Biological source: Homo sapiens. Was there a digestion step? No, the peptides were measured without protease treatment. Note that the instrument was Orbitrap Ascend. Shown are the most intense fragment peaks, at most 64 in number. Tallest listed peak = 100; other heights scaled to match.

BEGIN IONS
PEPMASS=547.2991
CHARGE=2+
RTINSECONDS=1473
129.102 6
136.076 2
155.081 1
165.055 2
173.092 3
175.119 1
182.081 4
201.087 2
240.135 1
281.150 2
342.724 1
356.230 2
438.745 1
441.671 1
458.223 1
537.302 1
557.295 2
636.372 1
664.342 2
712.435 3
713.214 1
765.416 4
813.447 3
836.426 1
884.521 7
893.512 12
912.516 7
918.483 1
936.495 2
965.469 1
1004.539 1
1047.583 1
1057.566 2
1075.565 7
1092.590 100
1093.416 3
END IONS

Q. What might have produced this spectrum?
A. AEKEVKGAVY, 99%

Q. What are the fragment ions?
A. {"y8": 893.512, "b9": 912.516, "a9": 884.521, "y1": 182.081, "y7": 765.416, "a2": 173.092, "b8": 813.447, "VKGA internal": 356.230, "b2": 201.087, "b5": 557.295, "immonium Y": 136.076, "y2": 281.150, "y6": 636.372, "y8-NH3++": 438.745, "b4": 458.223, "y5": 537.302, "y9-H2O": 1004.539}

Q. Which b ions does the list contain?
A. b2, b4, b5, b8 and b9.

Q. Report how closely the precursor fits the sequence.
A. The error is +1.9 ppm relative to the theoretical m/z of 547.2980.